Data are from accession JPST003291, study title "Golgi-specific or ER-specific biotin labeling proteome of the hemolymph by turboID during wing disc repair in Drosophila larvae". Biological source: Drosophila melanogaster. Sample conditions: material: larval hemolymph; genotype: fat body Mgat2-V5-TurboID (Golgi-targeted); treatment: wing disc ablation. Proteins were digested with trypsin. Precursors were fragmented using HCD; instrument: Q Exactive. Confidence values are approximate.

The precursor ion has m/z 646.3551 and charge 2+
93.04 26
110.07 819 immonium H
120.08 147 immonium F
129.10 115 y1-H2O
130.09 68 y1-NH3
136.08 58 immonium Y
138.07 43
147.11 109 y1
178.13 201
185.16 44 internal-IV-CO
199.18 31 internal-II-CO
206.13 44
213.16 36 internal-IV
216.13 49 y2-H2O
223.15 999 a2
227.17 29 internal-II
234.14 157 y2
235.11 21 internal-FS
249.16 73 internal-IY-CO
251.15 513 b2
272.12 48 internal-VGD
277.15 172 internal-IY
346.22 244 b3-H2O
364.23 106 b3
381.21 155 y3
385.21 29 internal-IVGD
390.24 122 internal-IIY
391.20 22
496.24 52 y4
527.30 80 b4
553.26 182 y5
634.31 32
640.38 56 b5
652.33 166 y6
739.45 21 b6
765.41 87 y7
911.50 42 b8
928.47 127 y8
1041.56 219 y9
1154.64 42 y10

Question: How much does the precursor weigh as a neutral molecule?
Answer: It comes to 1290.696 Da, via (m/z − 1.00728) × 2.

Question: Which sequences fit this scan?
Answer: {"HIIYIVGDFSK": 0.99}

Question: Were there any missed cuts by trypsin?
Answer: Count: 0.